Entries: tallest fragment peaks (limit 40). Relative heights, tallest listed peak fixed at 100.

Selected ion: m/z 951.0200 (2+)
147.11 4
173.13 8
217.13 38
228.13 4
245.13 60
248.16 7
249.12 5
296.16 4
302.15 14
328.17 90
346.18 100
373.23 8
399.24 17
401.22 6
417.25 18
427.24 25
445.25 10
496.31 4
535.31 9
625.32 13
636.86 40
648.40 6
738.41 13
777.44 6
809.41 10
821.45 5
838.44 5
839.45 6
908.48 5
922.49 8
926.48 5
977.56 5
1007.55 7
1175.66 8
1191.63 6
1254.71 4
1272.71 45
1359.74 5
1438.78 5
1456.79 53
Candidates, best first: {"PFTVPSPPTSLEITSVTK": "99%"}
Modified residues: none
Formula: C87H141N19O28
Calculated mass: 1900.0193 Da
Precursor error: +3.2 ppm
Explained intensity: 81%
Backbone bonds with an ion: 12 of 17
Protein match: Titin (TTN, Q8WZ42)
Position in protein: 26906-26923
Residues whose order the peaks leave open: P1-F2, P8-T9, S10-L11, T14-V16
Matched peaks: 147.11 -> y1; 217.13 -> a2; 245.13 -> b2; 248.16 -> y2; 249.12 -> internal FT; 296.16 -> internal PPT; 328.17 -> b3-H2O; 346.18 -> b3; 417.25 -> a4; 427.24 -> b4-H2O; 445.25 -> b4; 535.31 -> y5; 625.32 -> internal PPTSLE; 636.86 -> y12++; 648.40 -> y6; 777.44 -> y7; 977.56 -> y9; 1175.66 -> y11; 1254.71 -> y12-H2O; 1272.71 -> y12; 1359.74 -> y13; 1438.78 -> y14-H2O; 1456.79 -> y14

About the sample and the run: Sample origin: Homo sapiens. The data were collected using HCD fragmentation.